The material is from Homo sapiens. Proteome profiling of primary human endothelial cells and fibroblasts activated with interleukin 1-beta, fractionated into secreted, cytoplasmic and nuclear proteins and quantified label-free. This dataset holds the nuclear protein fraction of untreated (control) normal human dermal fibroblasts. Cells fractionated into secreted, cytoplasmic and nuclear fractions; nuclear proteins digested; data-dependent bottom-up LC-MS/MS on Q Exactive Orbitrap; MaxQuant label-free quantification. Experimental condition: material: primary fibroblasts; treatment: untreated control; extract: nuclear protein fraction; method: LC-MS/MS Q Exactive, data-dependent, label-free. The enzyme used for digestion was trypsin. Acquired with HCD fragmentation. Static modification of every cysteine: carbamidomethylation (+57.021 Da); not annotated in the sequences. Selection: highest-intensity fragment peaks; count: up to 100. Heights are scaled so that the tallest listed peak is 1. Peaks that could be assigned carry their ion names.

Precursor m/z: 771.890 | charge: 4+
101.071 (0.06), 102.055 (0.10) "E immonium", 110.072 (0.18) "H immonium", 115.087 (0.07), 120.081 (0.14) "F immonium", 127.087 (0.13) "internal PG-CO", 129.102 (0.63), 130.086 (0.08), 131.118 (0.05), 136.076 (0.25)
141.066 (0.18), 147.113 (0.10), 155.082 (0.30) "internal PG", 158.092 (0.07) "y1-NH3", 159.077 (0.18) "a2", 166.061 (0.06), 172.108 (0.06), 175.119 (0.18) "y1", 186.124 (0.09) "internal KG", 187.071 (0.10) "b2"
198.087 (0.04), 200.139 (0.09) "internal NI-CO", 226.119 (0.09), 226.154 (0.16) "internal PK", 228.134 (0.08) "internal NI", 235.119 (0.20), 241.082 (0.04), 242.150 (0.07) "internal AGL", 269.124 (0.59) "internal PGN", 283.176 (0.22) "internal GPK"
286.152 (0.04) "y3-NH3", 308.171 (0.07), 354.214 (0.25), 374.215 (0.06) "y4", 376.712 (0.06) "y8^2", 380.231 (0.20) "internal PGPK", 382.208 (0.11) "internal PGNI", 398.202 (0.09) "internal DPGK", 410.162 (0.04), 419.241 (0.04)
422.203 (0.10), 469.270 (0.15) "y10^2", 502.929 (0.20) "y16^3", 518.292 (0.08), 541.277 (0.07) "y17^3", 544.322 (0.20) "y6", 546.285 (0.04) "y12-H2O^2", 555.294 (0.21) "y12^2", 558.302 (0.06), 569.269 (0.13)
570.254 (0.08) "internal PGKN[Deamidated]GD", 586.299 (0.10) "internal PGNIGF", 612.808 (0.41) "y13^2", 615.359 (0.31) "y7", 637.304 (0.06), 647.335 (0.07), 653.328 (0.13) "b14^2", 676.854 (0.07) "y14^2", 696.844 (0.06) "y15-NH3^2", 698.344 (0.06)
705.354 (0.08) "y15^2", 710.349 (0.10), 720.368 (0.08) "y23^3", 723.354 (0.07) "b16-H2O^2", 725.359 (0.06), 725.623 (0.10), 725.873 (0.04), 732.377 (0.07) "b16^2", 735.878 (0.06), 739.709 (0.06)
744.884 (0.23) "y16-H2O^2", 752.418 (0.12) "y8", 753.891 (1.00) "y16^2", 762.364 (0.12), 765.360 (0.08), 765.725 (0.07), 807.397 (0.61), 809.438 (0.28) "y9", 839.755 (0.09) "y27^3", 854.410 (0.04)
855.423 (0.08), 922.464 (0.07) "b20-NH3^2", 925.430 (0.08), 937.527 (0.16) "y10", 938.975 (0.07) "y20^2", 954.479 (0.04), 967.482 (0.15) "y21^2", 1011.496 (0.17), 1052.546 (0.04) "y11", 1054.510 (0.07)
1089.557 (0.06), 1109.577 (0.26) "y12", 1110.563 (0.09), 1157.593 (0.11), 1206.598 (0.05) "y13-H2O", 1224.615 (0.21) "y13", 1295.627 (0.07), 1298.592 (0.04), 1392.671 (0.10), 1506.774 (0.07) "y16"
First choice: GEPGNIGFPGPKGPTGDPGKN[Deamidated]GDKGHAGLAGAR (confident, 99%)
Formula: C132H206N42O44 | Calculated monoisotopic mass: 3083.5173 Da | Bond coverage: 20 of 32 | Source protein: Collagen alpha-2(I) chain (COL1A2, P08123) | Taxon: Homo sapiens